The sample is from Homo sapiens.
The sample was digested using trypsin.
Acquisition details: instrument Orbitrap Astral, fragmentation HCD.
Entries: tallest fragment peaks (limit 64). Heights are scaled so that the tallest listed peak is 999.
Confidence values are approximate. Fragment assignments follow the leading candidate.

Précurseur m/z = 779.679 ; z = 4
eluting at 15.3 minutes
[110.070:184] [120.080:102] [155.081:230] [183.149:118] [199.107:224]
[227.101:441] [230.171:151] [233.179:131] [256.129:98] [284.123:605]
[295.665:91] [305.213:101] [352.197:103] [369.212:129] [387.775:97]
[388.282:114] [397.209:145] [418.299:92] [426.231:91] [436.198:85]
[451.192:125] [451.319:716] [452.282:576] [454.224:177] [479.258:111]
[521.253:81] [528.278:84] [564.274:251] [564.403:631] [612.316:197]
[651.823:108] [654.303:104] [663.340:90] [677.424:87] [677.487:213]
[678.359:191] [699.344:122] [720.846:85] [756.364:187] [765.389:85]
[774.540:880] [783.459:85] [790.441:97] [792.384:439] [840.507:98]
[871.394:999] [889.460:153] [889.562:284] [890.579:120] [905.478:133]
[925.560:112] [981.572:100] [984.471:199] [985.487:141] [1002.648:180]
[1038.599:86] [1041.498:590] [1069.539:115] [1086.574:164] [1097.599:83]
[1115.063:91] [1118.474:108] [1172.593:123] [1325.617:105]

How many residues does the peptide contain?
Its length is 23 residues.

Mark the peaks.
immonium H (110.070) | immonium F (120.080) | int. GP (155.081) | int. PE-CO (199.107) | int. PE (227.101) | int. GPE (284.123) | whole tag (305.213) | int. THL (352.197) | y4++ (387.775) | int. LGPE (397.209) | int. PDTH (451.192) | y1 (451.319) | b1 (452.282) | int. HLLD (479.258) | int. PDTHL (564.274) | y2 (564.403) | b2 (612.316) | y9++ (677.424) | y3 (677.487) | b3 (699.344) | b4 (756.364) | y4 (774.540) | y11++ (783.459) | b5 (871.394) | y5 (889.562) | b6 (984.471) | y6 (1002.648) | b7 (1041.498)

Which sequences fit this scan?
[TMTpro]-FC[Carbamidomethyl]SGDLGPEGILPDTHLLDPLLK[TMTpro] [confident, 99%]

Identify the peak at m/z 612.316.
Ion: b2. m/z: 612.316. Corresponds to the first 2 residues (FC), charge 1+.

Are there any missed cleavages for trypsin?
No missed cleavages.

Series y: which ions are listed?
y1, y2, y3, y4, y5, y6, y9 and y11.